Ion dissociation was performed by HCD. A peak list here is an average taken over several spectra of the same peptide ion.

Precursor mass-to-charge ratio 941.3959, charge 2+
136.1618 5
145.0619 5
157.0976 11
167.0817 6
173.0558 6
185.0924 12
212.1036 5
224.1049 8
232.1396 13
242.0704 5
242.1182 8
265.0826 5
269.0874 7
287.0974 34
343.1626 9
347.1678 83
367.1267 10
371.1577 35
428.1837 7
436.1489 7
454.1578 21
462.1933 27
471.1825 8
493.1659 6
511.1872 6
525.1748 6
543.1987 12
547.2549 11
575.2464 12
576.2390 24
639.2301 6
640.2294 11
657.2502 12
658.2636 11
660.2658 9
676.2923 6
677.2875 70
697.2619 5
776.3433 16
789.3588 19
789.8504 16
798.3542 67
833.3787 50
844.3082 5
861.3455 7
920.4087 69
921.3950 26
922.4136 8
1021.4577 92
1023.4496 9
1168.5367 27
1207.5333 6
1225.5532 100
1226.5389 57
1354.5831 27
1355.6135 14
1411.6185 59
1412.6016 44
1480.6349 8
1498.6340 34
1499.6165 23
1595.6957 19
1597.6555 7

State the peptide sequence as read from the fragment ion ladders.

Neutral mass 1880.777 Da (precursor m/z 941.3959, 2+).

y series, reading in from the C-terminus, initial value water plus a proton (19.018):
y? 347.1678: +328.1500 = a gap, left open
y? 462.1933: +115.0255 = maybe D
y? 576.2390: +114.0457 = N
y? 677.2875: +101.0485 = T
y? 776.3433: +99.0558 = V
y? 833.3787: +57.0354 = G
y? 920.4087: +87.0300 = S
y? 1021.4577: +101.0490 = T
y? 1168.5367: +147.0790 = F
y? 1225.5532: +57.0165 = G
y? 1354.5831: +129.0299 = E
y? 1411.6185: +57.0354 = G
y? 1498.6340: +87.0155 = S
y? 1595.6957: +97.0617 = P
Beyond the last y ion, up to the whole peptide (MH+): 286.09 = a gap, left open

b series | from N-terminus | start H+ (1.007):
b2 173.0558: +172.0485 = a gap consistent with D + G
b3 287.0974: +114.0416 = N
b5 471.1825: +184.0851 = a gap consistent with P + S
b? 657.2502: +186.0677 = a gap consistent with W, or A + D, or E + G
b? 861.3455: +204.0953 = a gap consistent with F + G

From these steps alone: <gap 172.0485>NPSGEGFTSGVTN<gap 115.0255><gap 328.1500>.

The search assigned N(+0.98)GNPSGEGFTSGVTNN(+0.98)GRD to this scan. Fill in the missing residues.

172.0485: N(+0.98)G, 172.048 by calculation
115.0255: N(+0.98), 115.027 by calculation
328.1500: GRD, 328.150 by calculation
Total: 1880.777 Da calculated, 1880.777 Da from the precursor.

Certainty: 85%
Runners-up: NGN(+0.98)PSGEGFTSGVTNN(+0.98)GRD (15%)
Peak labels for the first candidate: 145.0619 = a2, 157.0976 = internal GV, 167.0817 = internal PS-H2O, 173.0558 = b2, 185.0924 = internal PS, 212.1036 = internal NP, 224.1049 = internal PSG-H2O, 242.1182 = internal PSG, 269.0874 = b3-H2O, 287.0974 = b3, 347.1678 = y3, 367.1267 = b4-NH3, 371.1577 = internal PSGE, 428.1837 = internal PSGEG, 454.1578 = b5-NH3, 462.1933 = y4, 471.1825 = b5, 511.1872 = b6-NH3, 575.2464 = internal PSGEGF, 576.2390 = y5, 639.2301 = b7-H2O, 640.2294 = b7-NH3, 657.2502 = b7, 658.2636 = b7 13C, 660.2658 = y6-NH3, 677.2875 = y6, 776.3433 = y7, 789.3588 = y16-H2O++, 789.8504 = y16-NH3++, 798.3542 = y16++, 833.3787 = y8, 844.3082 = b9-NH3, 861.3455 = b9, 920.4087 = y9, 1021.4577 = y10, 1168.5367 = y11, 1207.5333 = y12-H2O, 1225.5532 = y12, 1226.5389 = y12 13C, 1354.5831 = y13, 1411.6185 = y14, 1412.6016 = y14 13C, 1480.6349 = y15-H2O, 1498.6340 = y15, 1499.6165 = y15 13C, 1595.6957 = y16